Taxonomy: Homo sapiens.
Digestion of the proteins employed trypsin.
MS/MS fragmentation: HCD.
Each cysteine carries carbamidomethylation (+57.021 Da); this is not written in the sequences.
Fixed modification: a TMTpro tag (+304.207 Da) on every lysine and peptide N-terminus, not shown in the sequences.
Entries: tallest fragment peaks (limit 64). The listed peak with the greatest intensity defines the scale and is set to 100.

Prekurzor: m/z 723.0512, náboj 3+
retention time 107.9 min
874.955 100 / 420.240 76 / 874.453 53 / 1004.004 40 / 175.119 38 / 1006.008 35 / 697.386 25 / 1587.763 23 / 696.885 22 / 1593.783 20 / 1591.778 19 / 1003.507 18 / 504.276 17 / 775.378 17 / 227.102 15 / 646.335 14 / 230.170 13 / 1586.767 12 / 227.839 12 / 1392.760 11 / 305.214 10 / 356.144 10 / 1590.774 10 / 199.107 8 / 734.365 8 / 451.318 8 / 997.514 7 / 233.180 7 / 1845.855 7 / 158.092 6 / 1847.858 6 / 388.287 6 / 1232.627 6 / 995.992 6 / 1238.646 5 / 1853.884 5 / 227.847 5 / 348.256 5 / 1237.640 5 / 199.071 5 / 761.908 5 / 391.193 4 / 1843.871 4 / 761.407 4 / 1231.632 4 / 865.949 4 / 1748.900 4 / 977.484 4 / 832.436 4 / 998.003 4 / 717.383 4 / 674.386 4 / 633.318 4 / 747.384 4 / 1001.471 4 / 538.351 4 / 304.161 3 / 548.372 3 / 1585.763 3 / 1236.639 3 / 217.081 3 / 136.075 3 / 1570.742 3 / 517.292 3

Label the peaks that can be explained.
y(1)-NH3+ 158.092 | y(1)+ 175.119 | y(2)+ 304.161 | tag ion 305.214 | int PEE 356.144 | y(3)+ 391.193 | b(1)+ 420.240 | y(4)+ 504.276 | b(2)+ 517.292 | y(5)+ 633.318 | b(3)+ 646.335 | y(9)++ 696.885 | y(9)++ isotope 697.386 | y(6)+ 734.365 | a(4)+ 747.384 | y(10)++ 761.407 | y(10)++ isotope 761.908 | b(4)+ 775.378 | b(9)++ 832.436 | y(12)++ 874.453 | y(12)++ isotope 874.955 | b(6)+ 1001.471 | y(9)+ 1392.760

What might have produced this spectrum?
DPEEPEKTELSER (near certain)

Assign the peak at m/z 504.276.
The identity of the m/z 504.276 peak is y(4)+: the last 4 residues (LSER), charge 1+.

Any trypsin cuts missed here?
The number of missed sites is 1: after K7.

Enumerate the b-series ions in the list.
b1, b2, b3, b4, b6 and b9.